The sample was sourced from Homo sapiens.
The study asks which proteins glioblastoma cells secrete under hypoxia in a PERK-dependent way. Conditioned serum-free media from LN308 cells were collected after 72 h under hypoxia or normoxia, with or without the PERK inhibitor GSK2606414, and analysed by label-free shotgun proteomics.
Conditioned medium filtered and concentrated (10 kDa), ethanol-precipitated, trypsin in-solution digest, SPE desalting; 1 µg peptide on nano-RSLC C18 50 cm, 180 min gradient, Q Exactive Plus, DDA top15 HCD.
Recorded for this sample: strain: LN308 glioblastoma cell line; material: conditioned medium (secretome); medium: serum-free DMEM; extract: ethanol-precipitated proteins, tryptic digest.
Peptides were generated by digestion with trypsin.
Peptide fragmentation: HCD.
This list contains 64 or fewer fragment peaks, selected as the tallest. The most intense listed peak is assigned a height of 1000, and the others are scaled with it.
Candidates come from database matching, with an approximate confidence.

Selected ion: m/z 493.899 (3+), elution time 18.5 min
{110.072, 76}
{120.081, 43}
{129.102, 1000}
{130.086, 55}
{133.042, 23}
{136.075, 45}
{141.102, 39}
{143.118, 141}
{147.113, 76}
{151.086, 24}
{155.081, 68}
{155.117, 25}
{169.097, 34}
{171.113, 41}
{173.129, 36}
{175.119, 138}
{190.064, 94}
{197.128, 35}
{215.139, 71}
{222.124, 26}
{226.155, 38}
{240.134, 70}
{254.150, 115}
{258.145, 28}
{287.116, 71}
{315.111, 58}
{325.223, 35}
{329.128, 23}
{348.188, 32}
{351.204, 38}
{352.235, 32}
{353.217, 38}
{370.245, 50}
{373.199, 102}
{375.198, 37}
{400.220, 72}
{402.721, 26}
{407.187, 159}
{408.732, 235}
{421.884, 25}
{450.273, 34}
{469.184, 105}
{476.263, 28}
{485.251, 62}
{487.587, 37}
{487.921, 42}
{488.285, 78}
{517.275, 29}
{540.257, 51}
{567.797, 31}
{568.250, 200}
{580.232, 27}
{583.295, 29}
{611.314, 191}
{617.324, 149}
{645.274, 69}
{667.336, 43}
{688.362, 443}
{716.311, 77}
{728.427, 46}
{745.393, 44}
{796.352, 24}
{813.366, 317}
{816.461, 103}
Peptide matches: {"(cam)-C(cam)PPGVVPAC(cam)HNSK": "more likely than not"}
Neutral mass: 1478.675 Da
Annotation: imm(H) = 110.072; y1-18 = 129.102; y1-17 = 130.086; imm(C(cam)) = 133.042; y1 = 147.113; a1 = 190.064; internal PGV = 254.150; a2 = 287.116; b2 = 315.111; internal PAC(cam) = 329.128; y3 = 348.188; internal PPGV = 351.204; internal PGVV = 353.217; y7^2 = 407.187; internal PPGVV = 450.273; b4 = 469.184; y4 = 485.251; a5 = 540.257; b5 = 568.250; internal PAC(cam)HN = 580.232; y11^2 = 583.295; y5 = 645.274; y6 = 716.311; y7-17 = 796.352; y7 = 813.366